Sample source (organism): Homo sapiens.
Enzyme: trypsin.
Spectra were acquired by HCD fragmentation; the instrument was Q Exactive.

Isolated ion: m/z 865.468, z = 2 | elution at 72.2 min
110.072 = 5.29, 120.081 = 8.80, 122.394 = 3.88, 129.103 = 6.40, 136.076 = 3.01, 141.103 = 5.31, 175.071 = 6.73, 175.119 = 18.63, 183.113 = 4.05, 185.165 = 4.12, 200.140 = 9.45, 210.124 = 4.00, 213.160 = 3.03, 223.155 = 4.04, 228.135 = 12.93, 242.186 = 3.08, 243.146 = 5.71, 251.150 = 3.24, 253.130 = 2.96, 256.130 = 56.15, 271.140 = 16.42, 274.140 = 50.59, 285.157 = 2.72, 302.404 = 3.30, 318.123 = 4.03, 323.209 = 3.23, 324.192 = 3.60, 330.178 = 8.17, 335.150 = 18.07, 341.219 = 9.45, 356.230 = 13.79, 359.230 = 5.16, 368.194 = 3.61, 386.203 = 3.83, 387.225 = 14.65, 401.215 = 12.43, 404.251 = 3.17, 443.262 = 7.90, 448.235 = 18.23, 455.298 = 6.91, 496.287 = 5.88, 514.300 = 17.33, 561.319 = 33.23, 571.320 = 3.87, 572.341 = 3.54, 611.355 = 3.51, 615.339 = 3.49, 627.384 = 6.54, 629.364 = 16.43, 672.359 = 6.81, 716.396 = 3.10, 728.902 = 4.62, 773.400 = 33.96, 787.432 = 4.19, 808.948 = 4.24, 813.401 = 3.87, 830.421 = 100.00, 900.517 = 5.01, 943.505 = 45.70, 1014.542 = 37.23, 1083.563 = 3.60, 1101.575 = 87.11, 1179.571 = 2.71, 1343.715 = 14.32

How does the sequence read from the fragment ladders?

The 2+ precursor ion, m/z 865.468, has neutral mass 1728.921 Da.

The y series goes from the C-terminus, and its starting value is water plus a proton (19.018):
y1 175.119: +156.101 = R
y2 335.150: +160.031 = C(+57.02)
y3 448.235: +113.085 = L/I
y4 561.319: +113.084 = L/I
y6 773.400: +212.081 = a gap that could be D + P
y7 830.421: +57.021 = G
y8 943.505: +113.084 = L/I
y9 1014.542: +71.037 = A
y10 1101.575: +87.033 = S
y(n) 1343.715: +242.140 = a gap that could be E + L/I, or K + N
The gap from the last y ion to the whole peptide (MH+) is 386.21, which corresponds to an open gap

b series, reading in from the N-terminus, initial value a proton (1.007):
b2 175.071: +174.064 = perhaps S + S
b3 274.140: +99.069 = V
b4 387.225: +113.085 = L/I
b(n) 629.364: +242.139 = a gap that could be E + L/I, or K + N
b(n) 716.396: +87.032 = S
b(n) 787.432: +71.036 = A
b(n) 900.517: +113.085 = L/I

Together the steps give [174.064 Da]VL[242.139 Da]SALG[212.081 Da]LLC(+57.02)R, with each open stretch written as its mass. Leu and Ile weigh the same, so both are written L.

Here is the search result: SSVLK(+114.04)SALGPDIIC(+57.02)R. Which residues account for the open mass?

- SS: calculated 174.064, observed 174.064
- K(+114.04): calculated 242.138, observed 242.139
- PD: calculated 212.080, observed 212.081
Peptide mass: 1728.919 Da (calculated).

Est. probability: 99%
Annotated peaks: 175.119 (y1 +R) | 335.150 (y2 +C(+57.02)) | 448.235 (y3 +I) | 561.319 (y4 +I) | 773.400 (y6 +PD) | 830.421 (y7 +G) | 943.505 (y8 +L) | 1014.542 (y9 +A) | 1101.575 (y10 +S) | 1343.715 (y11 +K(+114.04)) | 672.359 (y11 2+) | 728.902 (y12 2+ +L) | 175.071 (b2 +SS) | 274.140 (b3 +V) | 387.225 (b4 +L) | 629.364 (b5 +K(+114.04)) | 716.396 (b6 +S) | 787.432 (b7 +A) | 900.517 (b8 +L) | 318.123 (y2-NH3) | 813.401 (y7-NH3) | 1083.563 (y10-H2O) | 256.130 (b3-H2O) | 611.355 (b5-H2O) | 359.230 (a4) | 185.165 (internal VL-CO) | 213.160 (internal VL) | 330.178 (internal K(+114.04)S) | 356.230 (internal LK(+114.04)) | 401.215 (internal K(+114.04)SA) | 443.262 (internal LK(+114.04)S) | 455.298 (internal VLK(+114.04)) | 514.300 (internal LK(+114.04)SA)